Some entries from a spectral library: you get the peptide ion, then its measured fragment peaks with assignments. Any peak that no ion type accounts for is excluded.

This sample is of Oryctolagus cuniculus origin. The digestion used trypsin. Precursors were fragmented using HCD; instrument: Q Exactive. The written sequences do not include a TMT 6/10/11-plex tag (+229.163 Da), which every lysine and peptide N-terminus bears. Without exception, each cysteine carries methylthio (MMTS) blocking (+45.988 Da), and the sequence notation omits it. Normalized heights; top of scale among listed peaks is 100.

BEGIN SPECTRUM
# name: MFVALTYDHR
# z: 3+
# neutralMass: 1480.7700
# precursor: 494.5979
M/Z, I, annotation
110.072, 28, imm(H)
112.087, 7, imm(R-17)
120.081, 14, imm(F)
136.076, 19, imm(Y)
156.593, 3, y2(2+)
158.092, 6, y1-17
175.119, 41, y1
225.098, 5, internal-DH-28
230.170, 20, cleaved tag
253.092, 3, internal-DH
294.167, 6, y2-18
295.151, 12, y2-17
295.638, 3, y4(2+)
312.178, 100, y2
333.215, 11, a1
361.211, 49, b1
410.178, 3, y3-17
427.204, 5, y3
480.284, 13, a2
508.279, 84, b2
579.352, 12, a3
590.267, 11, y4
607.346, 49, b3
678.383, 31, b4
691.317, 14, y5
791.476, 4, b5
804.400, 7, y6
END SPECTRUM
How sure: 99%

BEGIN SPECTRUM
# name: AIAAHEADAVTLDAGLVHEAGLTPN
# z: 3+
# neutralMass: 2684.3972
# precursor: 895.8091
M/Z, I, annotation
110.072, 82, imm(H)
133.061, 13, y1
171.112, 9, internal-AV
213.087, 11, y2-17
230.113, 88, y2
230.170, 13, cleaved tag
267.108, 17, internal-HE
301.207, 14, b1
331.161, 12, y3
347.215, 32, b5(2+)
411.736, 37, b6(2+)
414.288, 8, b2
447.255, 27, b7(2+)
485.328, 9, b3
504.769, 100, b8(2+)
540.288, 29, b9(2+)
556.364, 44, b4
589.822, 14, b10(2+)
631.338, 12, b11-18(2+)
1008.523, 13, b8
END SPECTRUM
How sure: 98%